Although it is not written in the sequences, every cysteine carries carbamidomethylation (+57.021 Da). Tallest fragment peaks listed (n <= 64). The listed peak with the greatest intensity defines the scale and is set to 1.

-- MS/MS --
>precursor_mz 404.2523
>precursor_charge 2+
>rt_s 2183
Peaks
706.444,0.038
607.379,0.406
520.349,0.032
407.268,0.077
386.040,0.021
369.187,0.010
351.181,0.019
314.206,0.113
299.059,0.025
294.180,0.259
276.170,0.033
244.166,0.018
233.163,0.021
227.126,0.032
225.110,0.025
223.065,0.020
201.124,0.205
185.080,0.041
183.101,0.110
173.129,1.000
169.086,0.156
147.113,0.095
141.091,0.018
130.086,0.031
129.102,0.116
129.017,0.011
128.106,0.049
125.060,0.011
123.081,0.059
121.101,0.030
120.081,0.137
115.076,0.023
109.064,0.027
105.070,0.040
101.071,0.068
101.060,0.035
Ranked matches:
#1 TVSLIFK | 0.99
Mods: none | Theoretical neutral mass: 806.4902 Da | Share of listed intensity explained: 75% | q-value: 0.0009 | Observed mass: 806.490 Da
What each peak is: 120.081 imm. F; 129.102 y1-18; 130.086 y1-17; 147.113 y1; 173.129 a2; 201.124 b2; 276.170 y2-18; 294.180 y2; 314.206 SLI internal; 407.268 y3; 520.349 y4; 607.379 y5; 706.444 y6

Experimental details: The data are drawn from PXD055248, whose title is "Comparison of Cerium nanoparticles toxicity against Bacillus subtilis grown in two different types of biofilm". Biological source: Bacillus subtilis. Experimental condition: strain: NCIB3610. Proteolysis: trypsin. The instrument used was Q Exactive.